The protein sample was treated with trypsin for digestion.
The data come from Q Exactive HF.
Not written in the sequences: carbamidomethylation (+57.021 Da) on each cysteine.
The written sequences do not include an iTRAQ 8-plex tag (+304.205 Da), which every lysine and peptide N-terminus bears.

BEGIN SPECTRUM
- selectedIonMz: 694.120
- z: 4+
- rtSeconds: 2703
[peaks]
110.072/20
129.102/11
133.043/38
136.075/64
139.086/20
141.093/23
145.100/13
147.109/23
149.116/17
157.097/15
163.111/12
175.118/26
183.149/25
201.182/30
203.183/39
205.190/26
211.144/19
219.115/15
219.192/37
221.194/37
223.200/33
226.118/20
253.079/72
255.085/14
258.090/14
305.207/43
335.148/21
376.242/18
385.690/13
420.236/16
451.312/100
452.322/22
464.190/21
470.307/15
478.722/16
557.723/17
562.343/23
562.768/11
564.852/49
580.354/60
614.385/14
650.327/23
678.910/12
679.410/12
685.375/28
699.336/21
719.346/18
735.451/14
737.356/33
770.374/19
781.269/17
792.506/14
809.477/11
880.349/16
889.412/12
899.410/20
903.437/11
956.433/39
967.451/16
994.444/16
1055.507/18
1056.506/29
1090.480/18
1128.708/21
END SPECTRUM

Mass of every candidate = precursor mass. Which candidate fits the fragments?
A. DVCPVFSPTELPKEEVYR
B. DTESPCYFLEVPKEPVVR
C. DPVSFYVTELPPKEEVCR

The answer is B.

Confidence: 0.99
Explained peaks:
y1: 175.118
y4: 470.307
y7: 1128.708
y7 2+: 564.852
y8 2+: 614.385
y9 2+: 678.910
y10 2+: 735.451
b1: 420.236
b3: 650.327
b4: 737.356
b6: 994.444
b4-H2O: 719.346
immonium C(cam): 133.043
immonium Y: 136.075
y9 2+ 13C: 679.410